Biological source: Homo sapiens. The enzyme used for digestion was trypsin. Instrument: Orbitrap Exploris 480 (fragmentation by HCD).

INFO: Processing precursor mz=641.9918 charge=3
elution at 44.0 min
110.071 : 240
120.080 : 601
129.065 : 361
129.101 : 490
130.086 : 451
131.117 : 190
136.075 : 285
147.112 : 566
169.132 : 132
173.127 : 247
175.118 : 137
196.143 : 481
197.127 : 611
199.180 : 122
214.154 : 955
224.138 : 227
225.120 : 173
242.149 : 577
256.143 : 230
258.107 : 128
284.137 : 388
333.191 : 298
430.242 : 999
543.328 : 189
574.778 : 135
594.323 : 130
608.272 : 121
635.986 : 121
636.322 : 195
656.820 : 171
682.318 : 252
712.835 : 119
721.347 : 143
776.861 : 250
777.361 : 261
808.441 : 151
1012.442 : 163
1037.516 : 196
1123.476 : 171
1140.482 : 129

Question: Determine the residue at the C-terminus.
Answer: Lysine, i.e. K.

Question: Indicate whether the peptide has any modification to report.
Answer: None.

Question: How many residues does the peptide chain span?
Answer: Peptide length = 15 residues.

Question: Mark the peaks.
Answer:
ion	m/z
y1+ +K	147.112
y2+ +W	333.191
y3+ +P	430.242
y4+ +L	543.328
y6+ +HQ	808.441
y8+ +ND	1037.516
y10++ +FQ	656.820
y11++ +E	721.347
b2+ +QI	242.149
y1-H2O+	129.101
y1-NH3+	130.086
y9-NH3++	574.778
y11-NH3++	712.835
y12-NH3++	776.861
b2-H2O+	224.138
b2-NH3+	225.120
b5-H2O+	594.323
b11-H2O++	682.318
a2+	214.154
p-H2O+++	635.986
p-NH3+++	636.322
internal PW-CO	256.143
internal QE	258.107
internal PW	284.137
imm. H	110.071
imm. F	120.080
y12-NH3++ isotope	777.361

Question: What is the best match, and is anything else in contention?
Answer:
- QILQEFQNDHQLPWK | high

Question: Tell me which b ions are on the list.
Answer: b2.

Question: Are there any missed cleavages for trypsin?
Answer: No missed sites.

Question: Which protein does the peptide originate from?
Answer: Zinc finger BED domain-containing protein 6 (ZBED6, P86452), residues 624 to 638.

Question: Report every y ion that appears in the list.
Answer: y1, y2, y3, y4, y6, y8, y10 and y11.